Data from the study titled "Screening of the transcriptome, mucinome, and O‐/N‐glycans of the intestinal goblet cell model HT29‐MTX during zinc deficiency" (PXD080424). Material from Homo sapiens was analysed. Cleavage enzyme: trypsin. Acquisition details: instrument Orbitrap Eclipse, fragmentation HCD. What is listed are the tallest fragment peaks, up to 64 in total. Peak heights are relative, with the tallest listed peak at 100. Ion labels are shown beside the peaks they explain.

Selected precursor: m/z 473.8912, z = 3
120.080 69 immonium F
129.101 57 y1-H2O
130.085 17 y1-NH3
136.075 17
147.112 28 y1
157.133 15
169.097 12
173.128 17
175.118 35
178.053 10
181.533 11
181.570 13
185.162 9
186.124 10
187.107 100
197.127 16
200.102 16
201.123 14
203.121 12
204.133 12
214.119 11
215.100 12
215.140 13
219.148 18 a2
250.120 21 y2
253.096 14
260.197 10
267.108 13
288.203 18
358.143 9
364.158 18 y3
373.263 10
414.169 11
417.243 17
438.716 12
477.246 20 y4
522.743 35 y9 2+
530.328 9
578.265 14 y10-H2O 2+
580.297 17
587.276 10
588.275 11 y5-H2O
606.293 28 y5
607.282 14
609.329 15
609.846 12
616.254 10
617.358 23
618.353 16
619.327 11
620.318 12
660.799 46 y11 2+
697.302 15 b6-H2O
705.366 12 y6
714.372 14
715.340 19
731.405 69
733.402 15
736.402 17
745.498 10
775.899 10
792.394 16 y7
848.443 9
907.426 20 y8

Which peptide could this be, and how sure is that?
VFEHDSVELNCK
Estimated probability: 0.99
Other contenders: n/a

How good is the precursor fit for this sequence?
The calculated m/z comes out at 473.8906, for an error of +1.2 ppm.